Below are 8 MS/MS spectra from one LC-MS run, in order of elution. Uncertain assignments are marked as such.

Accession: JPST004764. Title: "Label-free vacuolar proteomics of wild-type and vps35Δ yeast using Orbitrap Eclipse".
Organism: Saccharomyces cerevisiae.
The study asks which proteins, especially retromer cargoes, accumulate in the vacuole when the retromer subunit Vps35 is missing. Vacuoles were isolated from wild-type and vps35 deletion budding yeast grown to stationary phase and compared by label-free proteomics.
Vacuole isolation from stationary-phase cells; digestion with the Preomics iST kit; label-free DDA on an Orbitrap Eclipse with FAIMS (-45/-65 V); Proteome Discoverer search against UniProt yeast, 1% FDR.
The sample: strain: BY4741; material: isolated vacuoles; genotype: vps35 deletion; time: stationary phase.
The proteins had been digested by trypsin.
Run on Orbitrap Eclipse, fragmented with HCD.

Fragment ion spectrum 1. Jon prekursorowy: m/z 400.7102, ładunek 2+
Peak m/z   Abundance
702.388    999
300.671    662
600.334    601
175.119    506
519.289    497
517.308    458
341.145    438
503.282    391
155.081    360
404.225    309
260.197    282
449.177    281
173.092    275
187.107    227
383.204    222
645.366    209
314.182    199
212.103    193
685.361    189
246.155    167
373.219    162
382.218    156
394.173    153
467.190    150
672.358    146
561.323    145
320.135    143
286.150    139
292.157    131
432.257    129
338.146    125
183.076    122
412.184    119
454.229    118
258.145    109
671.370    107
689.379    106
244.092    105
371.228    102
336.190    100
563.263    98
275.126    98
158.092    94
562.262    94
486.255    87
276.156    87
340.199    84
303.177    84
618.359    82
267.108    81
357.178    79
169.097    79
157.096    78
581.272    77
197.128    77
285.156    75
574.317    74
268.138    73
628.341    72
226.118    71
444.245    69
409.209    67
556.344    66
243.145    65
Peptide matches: {"EAPNELK": 0.80}
Peak identities: a2 at 173.092; b2-H2O at 183.076; y2 at 260.197; y5-NH3^2 at 292.157; y5^2 at 300.671; y6^2 at 336.190; internal-PNE at 341.145; internal-NEL at 357.178; y3-H2O at 371.228; b4-H2O at 394.173; b4 at 412.184; internal-PNEL at 454.229; y4-NH3 at 486.255; y4 at 503.282; y5 at 600.334; y6 at 671.370

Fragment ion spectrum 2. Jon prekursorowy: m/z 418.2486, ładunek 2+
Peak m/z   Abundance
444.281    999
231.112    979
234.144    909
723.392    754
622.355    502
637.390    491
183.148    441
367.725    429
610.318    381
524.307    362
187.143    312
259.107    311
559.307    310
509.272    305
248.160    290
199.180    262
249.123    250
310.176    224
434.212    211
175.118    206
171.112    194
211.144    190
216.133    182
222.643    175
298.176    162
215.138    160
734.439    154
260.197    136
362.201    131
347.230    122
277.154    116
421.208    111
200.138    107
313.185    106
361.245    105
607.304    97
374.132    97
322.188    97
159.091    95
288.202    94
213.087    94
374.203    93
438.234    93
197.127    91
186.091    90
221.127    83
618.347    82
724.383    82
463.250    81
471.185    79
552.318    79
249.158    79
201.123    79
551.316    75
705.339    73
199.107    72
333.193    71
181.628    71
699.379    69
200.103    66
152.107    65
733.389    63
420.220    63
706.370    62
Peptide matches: {"TPLYLTK": 0.80}
Peak identities: a2 at 171.112; b2 at 199.107; y2 at 248.160; y3 at 361.245; y6^2 at 367.725; y4 at 524.307; y5 at 637.390; y6 at 734.439

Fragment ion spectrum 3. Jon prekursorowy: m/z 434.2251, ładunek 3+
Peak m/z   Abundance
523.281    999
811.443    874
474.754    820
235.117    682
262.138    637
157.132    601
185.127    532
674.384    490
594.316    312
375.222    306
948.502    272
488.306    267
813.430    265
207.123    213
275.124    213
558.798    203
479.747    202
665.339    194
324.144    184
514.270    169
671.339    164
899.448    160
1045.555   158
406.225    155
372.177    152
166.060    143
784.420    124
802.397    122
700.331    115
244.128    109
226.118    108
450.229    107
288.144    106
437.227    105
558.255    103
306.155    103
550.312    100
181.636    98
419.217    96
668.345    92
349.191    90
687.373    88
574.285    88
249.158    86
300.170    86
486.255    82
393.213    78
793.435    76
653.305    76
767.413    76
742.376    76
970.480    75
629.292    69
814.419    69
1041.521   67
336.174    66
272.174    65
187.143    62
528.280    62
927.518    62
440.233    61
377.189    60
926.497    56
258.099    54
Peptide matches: unassigned

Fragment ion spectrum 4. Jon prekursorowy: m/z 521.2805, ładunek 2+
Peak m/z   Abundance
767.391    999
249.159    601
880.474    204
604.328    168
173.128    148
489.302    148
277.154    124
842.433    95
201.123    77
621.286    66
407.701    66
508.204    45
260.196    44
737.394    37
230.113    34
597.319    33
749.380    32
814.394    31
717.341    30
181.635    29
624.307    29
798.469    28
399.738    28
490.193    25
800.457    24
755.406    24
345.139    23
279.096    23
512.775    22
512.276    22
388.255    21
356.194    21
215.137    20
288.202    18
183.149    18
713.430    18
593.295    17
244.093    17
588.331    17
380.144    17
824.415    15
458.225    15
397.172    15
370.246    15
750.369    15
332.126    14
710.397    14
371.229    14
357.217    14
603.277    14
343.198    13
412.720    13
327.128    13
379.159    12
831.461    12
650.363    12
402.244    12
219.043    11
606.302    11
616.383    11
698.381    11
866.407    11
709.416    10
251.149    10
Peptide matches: unknown

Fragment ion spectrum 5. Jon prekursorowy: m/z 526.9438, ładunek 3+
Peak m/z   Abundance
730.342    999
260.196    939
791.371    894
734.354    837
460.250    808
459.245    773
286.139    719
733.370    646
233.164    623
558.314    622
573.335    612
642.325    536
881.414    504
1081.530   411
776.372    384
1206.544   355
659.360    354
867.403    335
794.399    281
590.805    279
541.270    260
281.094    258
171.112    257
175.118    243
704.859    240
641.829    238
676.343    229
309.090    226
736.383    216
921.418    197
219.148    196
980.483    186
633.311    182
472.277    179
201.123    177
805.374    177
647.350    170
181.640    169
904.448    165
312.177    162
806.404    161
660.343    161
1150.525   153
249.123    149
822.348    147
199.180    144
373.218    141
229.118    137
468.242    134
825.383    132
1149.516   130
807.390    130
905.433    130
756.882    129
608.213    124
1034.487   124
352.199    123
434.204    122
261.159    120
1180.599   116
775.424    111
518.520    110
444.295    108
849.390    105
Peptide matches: none found

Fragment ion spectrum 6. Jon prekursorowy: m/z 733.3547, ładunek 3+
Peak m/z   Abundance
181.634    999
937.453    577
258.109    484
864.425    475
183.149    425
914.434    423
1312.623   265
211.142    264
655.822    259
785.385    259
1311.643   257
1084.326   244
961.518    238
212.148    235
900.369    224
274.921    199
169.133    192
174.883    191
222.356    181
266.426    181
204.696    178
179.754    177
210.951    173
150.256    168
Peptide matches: unassigned

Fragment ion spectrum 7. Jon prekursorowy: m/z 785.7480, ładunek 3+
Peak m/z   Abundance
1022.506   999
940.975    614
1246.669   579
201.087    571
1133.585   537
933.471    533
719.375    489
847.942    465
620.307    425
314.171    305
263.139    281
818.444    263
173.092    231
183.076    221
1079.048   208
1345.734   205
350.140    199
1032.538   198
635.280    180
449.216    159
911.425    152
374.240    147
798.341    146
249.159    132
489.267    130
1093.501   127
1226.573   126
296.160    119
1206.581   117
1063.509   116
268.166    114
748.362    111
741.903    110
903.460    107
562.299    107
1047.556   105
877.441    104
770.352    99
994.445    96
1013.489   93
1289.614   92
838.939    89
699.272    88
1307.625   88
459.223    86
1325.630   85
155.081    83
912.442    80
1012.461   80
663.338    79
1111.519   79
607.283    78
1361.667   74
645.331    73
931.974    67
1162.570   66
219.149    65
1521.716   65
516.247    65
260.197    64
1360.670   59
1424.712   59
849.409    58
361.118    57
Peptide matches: unassigned

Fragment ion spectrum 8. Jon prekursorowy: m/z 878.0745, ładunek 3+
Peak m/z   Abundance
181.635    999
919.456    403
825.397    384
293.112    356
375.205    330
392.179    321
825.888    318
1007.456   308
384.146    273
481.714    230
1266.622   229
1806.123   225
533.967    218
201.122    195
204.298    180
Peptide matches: {"DLYEVTFDGPNDPLHPFNWPMK": 0.60}
Peak identities: a2 at 201.122; y3 at 375.205; b3 at 392.179; y14^2 at 825.397; y7 at 919.456; y10 at 1266.622